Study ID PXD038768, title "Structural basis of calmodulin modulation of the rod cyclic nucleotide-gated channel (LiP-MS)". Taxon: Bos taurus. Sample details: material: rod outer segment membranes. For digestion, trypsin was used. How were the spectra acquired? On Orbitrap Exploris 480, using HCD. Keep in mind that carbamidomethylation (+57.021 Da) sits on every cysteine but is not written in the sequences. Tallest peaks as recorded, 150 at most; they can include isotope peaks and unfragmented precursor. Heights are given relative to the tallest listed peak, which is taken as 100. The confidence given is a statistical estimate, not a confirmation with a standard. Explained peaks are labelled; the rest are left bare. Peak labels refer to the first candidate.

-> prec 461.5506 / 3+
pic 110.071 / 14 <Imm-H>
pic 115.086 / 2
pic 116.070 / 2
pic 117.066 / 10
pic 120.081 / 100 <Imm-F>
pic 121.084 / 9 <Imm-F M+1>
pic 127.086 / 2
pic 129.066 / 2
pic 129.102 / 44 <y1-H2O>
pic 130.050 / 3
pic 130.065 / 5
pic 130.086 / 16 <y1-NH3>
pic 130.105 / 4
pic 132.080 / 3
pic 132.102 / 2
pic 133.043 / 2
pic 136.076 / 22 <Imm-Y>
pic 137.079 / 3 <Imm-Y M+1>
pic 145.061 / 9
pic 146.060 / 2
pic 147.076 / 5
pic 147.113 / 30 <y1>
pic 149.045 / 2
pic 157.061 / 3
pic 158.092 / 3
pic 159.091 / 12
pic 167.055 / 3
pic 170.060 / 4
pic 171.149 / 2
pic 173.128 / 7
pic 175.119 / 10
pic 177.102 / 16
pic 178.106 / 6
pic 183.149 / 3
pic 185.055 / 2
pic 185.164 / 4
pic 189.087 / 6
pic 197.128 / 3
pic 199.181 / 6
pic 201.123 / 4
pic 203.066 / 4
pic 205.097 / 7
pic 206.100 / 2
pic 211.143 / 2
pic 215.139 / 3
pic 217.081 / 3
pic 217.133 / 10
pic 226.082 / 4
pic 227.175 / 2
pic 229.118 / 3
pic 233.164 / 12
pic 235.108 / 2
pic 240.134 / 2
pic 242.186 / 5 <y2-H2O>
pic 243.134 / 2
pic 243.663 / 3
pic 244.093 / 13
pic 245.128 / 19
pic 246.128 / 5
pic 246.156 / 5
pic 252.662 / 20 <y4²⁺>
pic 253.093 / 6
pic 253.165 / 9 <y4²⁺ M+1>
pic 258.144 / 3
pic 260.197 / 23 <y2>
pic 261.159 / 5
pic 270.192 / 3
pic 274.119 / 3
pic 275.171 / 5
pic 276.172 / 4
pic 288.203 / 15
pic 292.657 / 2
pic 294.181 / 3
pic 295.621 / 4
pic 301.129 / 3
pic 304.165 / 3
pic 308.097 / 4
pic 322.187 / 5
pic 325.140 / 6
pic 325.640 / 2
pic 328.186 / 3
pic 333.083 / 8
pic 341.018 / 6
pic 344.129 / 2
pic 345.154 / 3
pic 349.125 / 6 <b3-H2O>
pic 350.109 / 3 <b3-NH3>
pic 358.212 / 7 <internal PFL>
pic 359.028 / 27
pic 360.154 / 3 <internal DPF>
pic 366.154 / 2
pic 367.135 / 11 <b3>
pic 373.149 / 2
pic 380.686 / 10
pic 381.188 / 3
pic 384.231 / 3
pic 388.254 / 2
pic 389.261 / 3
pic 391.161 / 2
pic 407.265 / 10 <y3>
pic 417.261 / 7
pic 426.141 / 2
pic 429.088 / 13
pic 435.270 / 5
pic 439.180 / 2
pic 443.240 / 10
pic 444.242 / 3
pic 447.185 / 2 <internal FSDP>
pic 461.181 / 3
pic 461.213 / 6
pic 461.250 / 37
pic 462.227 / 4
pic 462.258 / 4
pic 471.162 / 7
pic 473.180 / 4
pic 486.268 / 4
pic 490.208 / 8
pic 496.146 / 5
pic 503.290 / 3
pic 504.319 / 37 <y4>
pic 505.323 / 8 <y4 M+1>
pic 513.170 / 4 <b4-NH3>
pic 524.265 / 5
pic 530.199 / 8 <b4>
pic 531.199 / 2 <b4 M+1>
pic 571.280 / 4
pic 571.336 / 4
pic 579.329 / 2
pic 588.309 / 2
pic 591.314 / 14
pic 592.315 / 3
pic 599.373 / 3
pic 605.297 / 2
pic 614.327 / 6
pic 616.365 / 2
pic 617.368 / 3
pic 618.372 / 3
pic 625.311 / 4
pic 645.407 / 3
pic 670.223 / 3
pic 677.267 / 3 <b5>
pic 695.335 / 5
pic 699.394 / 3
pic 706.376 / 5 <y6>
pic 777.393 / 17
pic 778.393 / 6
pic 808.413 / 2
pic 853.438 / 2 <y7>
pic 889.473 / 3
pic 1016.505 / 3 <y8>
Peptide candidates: {"NDHYFSDPFLK": 0.99}
Modified residues: none | Chemical formula: C65H87N15O19 | Theoretical neutral mass: 1381.6303 Da | Precursor error: -0.2 ppm | Share of listed intensity explained: 39% | Backbone bonds with an ion: 7 of 10 | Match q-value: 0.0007